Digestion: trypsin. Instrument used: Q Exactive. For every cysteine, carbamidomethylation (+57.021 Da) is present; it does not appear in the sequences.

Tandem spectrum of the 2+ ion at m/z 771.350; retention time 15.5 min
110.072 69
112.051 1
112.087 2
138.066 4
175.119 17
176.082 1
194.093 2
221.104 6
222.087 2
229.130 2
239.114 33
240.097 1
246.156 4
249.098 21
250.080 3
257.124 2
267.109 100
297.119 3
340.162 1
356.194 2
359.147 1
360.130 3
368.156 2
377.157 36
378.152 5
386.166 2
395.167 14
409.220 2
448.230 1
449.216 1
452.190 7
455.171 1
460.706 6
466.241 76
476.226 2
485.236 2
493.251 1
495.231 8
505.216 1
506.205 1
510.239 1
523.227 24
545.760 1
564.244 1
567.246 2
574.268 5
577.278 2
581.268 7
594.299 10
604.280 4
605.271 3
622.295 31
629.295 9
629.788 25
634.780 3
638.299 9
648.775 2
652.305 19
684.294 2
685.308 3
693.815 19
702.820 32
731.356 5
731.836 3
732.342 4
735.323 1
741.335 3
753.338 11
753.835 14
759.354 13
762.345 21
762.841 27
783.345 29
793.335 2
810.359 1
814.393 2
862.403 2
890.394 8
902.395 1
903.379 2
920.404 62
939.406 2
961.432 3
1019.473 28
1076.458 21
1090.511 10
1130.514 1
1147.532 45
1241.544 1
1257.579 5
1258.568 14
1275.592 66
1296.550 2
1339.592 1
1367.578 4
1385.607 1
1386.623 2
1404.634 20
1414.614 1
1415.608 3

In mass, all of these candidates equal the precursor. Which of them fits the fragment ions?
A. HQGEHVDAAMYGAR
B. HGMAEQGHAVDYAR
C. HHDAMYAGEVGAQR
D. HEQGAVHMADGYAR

D: HEQGAVHMADGYAR. The b and y ions that match come to 13 for A, 10 for B, 5 for C and 33 for D.

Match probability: 99%
Marked peaks:
- H immonium, 110.072
- R-NH3 immonium, 112.087
- y1, 175.119
- y2-NH3, 229.130
- a2, 239.114
- y2, 246.156
- b2-H2O, 249.098
- internal QGA, 257.124
- b2, 267.109
- internal QGAV, 356.194
- b3-H2O, 377.157
- internal EQGA, 386.166
- b3, 395.167
- y3, 409.220
- y4-H2O, 448.230
- y4-NH3, 449.216
- b4, 452.190
- internal HMAD, 455.171
- y8++, 460.706
- y4, 466.241
- a5, 495.231
- b5-H2O, 505.216
- b5-NH3, 506.205
- y9++, 510.239
- b5, 523.227
- y10++, 545.760
- y5-NH3, 564.244
- b11++, 567.246
- y11++, 574.268
- y5, 581.268
- a6, 594.299
- b6-H2O, 604.280
- b6-NH3, 605.271
- b6, 622.295
- y12-H2O++, 629.295
- y12-NH3++, 629.788
- y12++, 638.299
- b12++, 648.775
- y6, 652.305
- b13++, 684.294
- y13-H2O++, 693.815
- y13++, 702.820
- a7, 731.356
- b7, 759.354
- prec-H2O++, 762.345
- prec-NH3++, 762.841
- y7, 783.345
- a8, 862.403
- b8, 890.394
- y8-H2O, 902.395
- y8-NH3, 903.379
- y8, 920.404
- b9, 961.432
- y9, 1019.473
- b10, 1076.458
- y10, 1090.511
- y11-NH3, 1130.514
- y11, 1147.532
- y12-H2O, 1257.579
- y12-NH3, 1258.568
- y12, 1275.592
- b12, 1296.550
- a13, 1339.592
- b13, 1367.578
- y13-H2O, 1386.623
- y13, 1404.634